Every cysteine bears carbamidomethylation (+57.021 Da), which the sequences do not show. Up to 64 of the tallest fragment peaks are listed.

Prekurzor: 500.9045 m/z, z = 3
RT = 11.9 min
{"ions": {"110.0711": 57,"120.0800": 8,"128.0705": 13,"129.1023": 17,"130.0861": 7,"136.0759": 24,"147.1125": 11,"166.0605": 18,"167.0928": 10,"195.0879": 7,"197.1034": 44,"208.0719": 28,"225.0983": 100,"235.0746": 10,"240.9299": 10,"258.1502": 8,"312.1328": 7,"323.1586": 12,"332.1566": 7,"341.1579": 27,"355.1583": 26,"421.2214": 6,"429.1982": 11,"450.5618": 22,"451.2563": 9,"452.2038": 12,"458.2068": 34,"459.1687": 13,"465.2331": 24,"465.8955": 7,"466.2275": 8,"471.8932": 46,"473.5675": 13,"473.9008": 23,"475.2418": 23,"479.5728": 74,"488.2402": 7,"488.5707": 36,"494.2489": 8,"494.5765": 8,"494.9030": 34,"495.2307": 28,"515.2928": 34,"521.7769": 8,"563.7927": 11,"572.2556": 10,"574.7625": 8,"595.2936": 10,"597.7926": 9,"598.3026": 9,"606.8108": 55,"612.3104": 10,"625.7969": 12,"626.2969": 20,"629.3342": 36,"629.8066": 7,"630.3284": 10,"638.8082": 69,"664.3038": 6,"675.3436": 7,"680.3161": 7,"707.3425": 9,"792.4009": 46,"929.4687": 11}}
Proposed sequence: SHSM(ox)IHYNPRDK (99%)
PTMs: oxidation on M4 | Elemental formula: C63H97N21O20S | Precursor error: -1.5 ppm | Intensity explained: 65% | Measured neutral mass: 1499.692 Da | Stretches of unproven order: P9-D11
Peaks accounted for: 147.1125 = y1+; 515.2928 = y4+; 258.1502 = y4++; 629.3342 = y5+; 792.4009 = y6+; 929.4687 = y7+; 465.2331 = y7++; 521.7769 = y8++; 595.2936 = y9++; 638.8082 = y10++; 707.3425 = y11++; 471.8932 = y11+++; 225.0983 = b2+; 312.1328 = b3+; 459.1687 = b4+; 572.2556 = b5+; 355.1583 = b6++; 129.1023 = y1-H2O+; 130.0861 = y1-NH3+; 612.3104 = y5-NH3+; 606.8108 = y10-CH4SO++; 629.8066 = y10-H2O++; 675.3436 = y11-CH4SO++; 197.1034 = a2+; 479.5728 = precursor-CH4SO+++; 494.9030 = precursor-H2O+++; 495.2307 = precursor-NH3+++; 235.0746 = internal SM(ox); 110.0711 = H immonium; 136.0759 = Y immonium

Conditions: The sample under study is from Homo sapiens. Digested with trypsin. Fragmentation | HCD.